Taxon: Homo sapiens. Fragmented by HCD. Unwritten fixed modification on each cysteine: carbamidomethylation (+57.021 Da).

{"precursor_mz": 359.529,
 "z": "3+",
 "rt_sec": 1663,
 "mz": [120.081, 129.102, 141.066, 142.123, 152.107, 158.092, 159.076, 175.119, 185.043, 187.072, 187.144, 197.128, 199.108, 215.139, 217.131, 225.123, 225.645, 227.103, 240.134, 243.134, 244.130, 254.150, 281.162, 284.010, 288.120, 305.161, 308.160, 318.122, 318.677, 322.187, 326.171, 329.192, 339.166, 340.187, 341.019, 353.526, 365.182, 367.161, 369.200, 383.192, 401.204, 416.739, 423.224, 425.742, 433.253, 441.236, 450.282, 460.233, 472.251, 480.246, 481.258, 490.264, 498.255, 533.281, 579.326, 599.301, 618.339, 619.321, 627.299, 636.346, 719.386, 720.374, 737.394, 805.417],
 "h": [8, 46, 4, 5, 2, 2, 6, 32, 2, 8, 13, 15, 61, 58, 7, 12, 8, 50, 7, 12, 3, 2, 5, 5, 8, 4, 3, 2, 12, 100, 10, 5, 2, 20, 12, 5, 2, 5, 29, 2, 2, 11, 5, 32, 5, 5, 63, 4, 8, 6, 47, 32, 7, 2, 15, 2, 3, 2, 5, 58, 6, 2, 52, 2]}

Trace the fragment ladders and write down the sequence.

The 3+ precursor at m/z 359.529 corresponds to a neutral mass of 1075.565 Da.

Start at 19.018 (water plus a proton) and follow the y series from the C-terminus:
y1 175.119: +156.101 = R
y2 322.187: +147.068 = F
y3 450.282: +128.095 = K
y4 579.326: +129.044 = E
y5 636.346: +57.020 = G
y6 737.394: +101.048 = T
Interval from the last y ion to the full peptide (MH+): 339.18 = residues not identified by this step

We read the b series from the N-terminus, starting from a proton (1.007):
b2 227.103: +226.096 = maybe E + P; order not shown
b3 340.187: +113.084 = L/I
b4 441.236: +101.049 = T
b5 498.255: +57.019 = G
b6 627.299: +129.044 = E
Step from the last b ion to MH+ less water: 431.26 = residues not identified by this step

Result: <226.096>LTGEKFR, incomplete where a mass is shown. Mass does not tell L from I, so L stands for either.

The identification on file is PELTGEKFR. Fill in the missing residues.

The gap of 226.096 is PE, calculated 226.095.
The peptide's calculated mass is 1075.566 Da.

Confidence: 99%
Ion assignments:
F immonium 120.081
internal TG-H2O 141.066
y1-NH3 158.092
internal TG 159.076
y1 175.119
internal GE 187.072
internal LT-CO 187.144
internal LT-H2O 197.128
a2 199.108
internal LT 215.139
y3-NH3(2+) 217.131
internal EL-H2O 225.123
y3(2+) 225.645
b2 227.103
internal EL 243.134
y4-H2O(2+) 281.162
internal TGE 288.120
y2-NH3 305.161
y5(2+) 318.677
y2 322.187
b3 340.187
parent-H2O(3+) 353.526
y6(2+) 369.200
internal ELTG 401.204
y7-H2O(2+) 416.739
b4-H2O 423.224
y7(2+) 425.742
y3-NH3 433.253
b4 441.236
y3 450.282
b5-H2O 480.246
y8-H2O(2+) 481.258
y8(2+) 490.264
b5 498.255
y4 579.326
a6 599.301
y5-H2O 618.339
y5-NH3 619.321
b6 627.299
y5 636.346
y6-H2O 719.386
y6-NH3 720.374
y6 737.394